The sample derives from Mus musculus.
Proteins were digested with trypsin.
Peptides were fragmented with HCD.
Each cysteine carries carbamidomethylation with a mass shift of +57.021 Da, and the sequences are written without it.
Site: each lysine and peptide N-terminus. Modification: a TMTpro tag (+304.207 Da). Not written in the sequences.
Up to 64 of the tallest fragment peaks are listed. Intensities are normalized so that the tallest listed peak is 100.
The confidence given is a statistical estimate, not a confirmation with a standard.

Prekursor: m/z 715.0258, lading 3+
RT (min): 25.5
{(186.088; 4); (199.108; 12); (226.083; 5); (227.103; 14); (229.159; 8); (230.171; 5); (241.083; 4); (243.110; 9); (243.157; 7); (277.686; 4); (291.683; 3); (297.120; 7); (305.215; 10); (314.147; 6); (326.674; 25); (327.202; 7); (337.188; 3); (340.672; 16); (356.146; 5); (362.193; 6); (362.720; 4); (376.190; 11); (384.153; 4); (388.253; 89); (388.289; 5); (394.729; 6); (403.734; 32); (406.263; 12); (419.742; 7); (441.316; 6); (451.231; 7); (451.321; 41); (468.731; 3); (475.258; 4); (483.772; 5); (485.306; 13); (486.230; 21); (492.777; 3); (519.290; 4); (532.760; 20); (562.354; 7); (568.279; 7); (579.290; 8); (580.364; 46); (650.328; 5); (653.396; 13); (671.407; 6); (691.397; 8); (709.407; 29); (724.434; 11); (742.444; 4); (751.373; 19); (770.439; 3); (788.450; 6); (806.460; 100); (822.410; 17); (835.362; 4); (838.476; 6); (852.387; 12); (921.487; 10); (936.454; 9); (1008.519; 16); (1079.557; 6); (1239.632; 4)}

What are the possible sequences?
T(ph)PPAANQASDPEEK
How sure: confident, 99%

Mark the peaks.
y1 +K at 451.321, y2 +E at 580.364, y3 +E at 709.407, y4 +P at 806.460, y4(2+) at 403.734, y5 +D at 921.487, y6 +S at 1008.519, y7 +A at 1079.557, b1 +T(ph) at 486.230, b4 +PPA at 751.373, b5 +A at 822.410, b6 +N at 936.454, y2-H2O at 562.354, y3-H2O at 691.397, y4-H2O at 788.450, y4-H2O(2+) at 394.729, b2-H3PO4 at 485.306, b4-H3PO4 at 653.396, b5-H3PO4 at 724.434, b6-H3PO4 at 838.476, b10-H3PO4 at 1239.632, internal AN at 186.088, internal PE-CO at 199.108, internal PE at 227.103, internal NQ at 243.110, internal ANQ at 314.147, internal PPAA at 337.188, internal PEE at 356.146, internal PPAAN at 451.231, internal PPAANQ at 579.290, intact tag at 305.215

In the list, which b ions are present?
b1, b4, b5 and b6.

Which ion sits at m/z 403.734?
For m/z 403.734, the assignment is y4(2+): the last 4 residues (PEEK), charge 2+.